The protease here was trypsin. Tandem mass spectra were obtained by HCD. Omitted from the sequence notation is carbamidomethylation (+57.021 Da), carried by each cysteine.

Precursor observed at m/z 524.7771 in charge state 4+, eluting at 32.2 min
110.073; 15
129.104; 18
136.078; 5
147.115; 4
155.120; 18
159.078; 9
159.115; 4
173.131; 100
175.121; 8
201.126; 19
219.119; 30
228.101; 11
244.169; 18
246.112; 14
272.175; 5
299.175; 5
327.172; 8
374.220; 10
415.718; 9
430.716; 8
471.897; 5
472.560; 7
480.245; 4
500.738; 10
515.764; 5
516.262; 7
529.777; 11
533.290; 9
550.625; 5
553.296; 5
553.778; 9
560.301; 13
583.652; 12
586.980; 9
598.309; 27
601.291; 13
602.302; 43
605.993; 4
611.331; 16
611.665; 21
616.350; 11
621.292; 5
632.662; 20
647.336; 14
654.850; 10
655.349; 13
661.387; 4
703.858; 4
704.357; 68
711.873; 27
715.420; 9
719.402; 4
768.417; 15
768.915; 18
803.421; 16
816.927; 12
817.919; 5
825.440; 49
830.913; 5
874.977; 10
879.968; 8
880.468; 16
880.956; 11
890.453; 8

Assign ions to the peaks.
- 147.115: y1 +K
- 244.169: y2 +P
- 529.777: y9++
- 598.309: y10++ +H
- 768.417: y13++ +LNI
- 825.440: y14++ +N
- 550.625: y14+++
- 874.977: y15++ +V
- 583.652: y15+++
- 632.662: y16+++ +M[Oxidation]
- 201.126: b2 +TV
- 654.850: b11++
- 711.873: b12++ +N
- 129.104: y1-H2O
- 816.927: y14-NH3++
- 173.131: a2
- 110.073: imm. H
- 655.349: b11++ isotope
- 768.915: y13++ isotope

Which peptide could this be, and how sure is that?
TVM[Oxidation]VNLNIHNRNTNTNPK (0.99)

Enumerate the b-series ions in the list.
b2, b11 and b12.

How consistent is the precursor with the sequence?
Theoretical m/z 524.7721; mass error +9.5 ppm.

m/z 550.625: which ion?
The signal at m/z 550.625 is annotated y14+++: the last 14 residues (NLNIHNRNTNTNPK), charge 3+.

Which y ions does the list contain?
y1, y2, y9, y10, y13, y14, y15 and y16.